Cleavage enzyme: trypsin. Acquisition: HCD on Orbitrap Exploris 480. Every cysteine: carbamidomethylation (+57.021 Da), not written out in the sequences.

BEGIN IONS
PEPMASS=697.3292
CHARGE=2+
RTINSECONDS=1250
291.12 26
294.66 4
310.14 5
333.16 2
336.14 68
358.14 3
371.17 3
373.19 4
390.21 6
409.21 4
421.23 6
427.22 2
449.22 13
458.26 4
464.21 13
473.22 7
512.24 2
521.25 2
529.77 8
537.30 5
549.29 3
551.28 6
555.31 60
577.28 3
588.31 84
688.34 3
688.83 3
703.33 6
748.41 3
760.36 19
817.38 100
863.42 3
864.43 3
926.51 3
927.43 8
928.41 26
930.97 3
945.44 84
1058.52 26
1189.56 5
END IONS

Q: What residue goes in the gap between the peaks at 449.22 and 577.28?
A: Observed 128.06, residue mass 128.06, matched to glutamine (Q).

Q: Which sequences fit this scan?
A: GFMIQGGDPTGTGR
Probability correct: 99%

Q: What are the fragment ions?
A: 390.21 = y4; 588.31 = y6; 703.33 = y7; 760.36 = y8; 817.38 = y9; 945.44 = y10; 473.22 = y10++; 1058.52 = y11; 529.77 = y11++; 1189.56 = y12; 336.14 = b3; 449.22 = b4; 577.28 = b5; 927.43 = y10-H2O; 928.41 = y10-NH3; 464.21 = y10-H2O++; 521.25 = y11-NH3++; 421.23 = a4; 549.29 = a5; 358.14 = int(QGGD); 373.19 = int(MIQ)